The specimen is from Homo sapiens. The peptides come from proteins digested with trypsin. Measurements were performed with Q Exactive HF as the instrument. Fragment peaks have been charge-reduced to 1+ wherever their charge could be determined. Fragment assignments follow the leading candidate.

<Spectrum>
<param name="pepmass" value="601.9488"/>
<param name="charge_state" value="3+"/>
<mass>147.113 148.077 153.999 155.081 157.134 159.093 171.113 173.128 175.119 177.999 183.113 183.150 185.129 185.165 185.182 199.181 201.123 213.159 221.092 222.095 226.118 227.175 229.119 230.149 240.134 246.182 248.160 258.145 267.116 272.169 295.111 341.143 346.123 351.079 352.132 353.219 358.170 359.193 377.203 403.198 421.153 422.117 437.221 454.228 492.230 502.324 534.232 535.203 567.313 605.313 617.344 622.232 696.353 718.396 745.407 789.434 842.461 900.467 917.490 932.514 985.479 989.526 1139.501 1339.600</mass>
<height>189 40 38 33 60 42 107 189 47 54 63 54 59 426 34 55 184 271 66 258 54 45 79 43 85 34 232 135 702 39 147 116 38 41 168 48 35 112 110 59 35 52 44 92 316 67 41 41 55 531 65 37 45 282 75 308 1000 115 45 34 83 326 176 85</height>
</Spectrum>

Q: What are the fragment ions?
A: [(147.11, "y1 +K"), (248.16, "y2 +T"), (377.20, "y3 +E"), (492.23, "y4 +D"), (605.31, "y5 +L"), (718.40, "y6 +I"), (789.43, "y7 +A"), (917.49, "y8 +Q"), (1139.50, "y9 +C(cys)"), (295.11, "b2 +MY"), (352.13, "b3 +G"), (230.15, "y2-H2O"), (359.19, "y3-H2O"), (900.47, "y8-NH3"), (534.23, "b5-H2O"), (267.12, "a2"), (157.13, "internal AI-CO"), (171.11, "internal GI"), (173.13, "internal IS-CO"), (183.11, "internal IS-H2O"), (185.13, "internal AI"), (199.18, "internal IL-CO"), (201.12, "internal IS"), (221.09, "internal YG"), (227.18, "internal IL"), (229.12, "internal LD"), (240.13, "internal GIS-H2O"), (258.15, "internal GIS"), (346.12, "internal DET"), (351.08, "internal C(cys)Q"), (422.12, "internal C(cys)QA"), (535.20, "internal LC(cys)QA")]

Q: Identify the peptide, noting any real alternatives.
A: MYGISLC(cys)QAILDETK
Match confidence: fairly confident, 90%

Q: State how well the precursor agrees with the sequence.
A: Against the calculated m/z of 601.9490, the error is -0.4 ppm.

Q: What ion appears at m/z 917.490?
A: m/z 917.490 represents y8, namely the last 8 residues (QAILDETK), charge 1+.

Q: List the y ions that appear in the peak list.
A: y1, y2, y3, y4, y5, y6, y7, y8 and y9.

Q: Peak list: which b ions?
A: b2 and b3.